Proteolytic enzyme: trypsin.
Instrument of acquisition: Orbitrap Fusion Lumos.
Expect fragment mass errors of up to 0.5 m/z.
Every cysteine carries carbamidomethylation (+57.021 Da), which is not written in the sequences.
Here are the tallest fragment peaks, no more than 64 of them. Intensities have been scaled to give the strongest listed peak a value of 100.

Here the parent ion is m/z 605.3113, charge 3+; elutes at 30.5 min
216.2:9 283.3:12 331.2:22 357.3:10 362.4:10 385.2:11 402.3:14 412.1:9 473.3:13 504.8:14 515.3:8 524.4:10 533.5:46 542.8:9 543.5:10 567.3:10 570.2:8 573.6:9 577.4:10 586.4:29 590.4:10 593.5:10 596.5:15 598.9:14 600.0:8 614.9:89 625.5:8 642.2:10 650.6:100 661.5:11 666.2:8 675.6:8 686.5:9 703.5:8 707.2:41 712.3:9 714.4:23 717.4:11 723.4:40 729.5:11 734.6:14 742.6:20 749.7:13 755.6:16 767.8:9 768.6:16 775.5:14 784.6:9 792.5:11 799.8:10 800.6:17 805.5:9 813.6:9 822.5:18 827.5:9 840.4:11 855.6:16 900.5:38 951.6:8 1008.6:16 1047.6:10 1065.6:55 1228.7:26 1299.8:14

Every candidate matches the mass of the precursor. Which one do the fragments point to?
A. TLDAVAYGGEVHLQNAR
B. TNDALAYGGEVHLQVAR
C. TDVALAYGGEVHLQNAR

Answer B: TNDALAYGGEVHLQVAR. Matched b and y ions by option: 5 for A, 24 for B and 5 for C.

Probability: 99%
Assignments:
650.6  y12++
614.9  y11++ or b12++
1065.6  y10
533.5  y10++
707.2  y13++
723.4  y6
586.4  y5 or b6
1228.7  y11 or b12
331.2  b3
742.6  y14++
822.5  y7
1008.6  y9
402.3  b4
504.8  y9++
1299.8  y12
473.3  y4
385.2  b4-NH3
1047.6  y10-H2O
362.4  y6++
524.4  y10-H2O++
805.5  y7-NH3
216.2  b2
951.6  y8
515.3  b5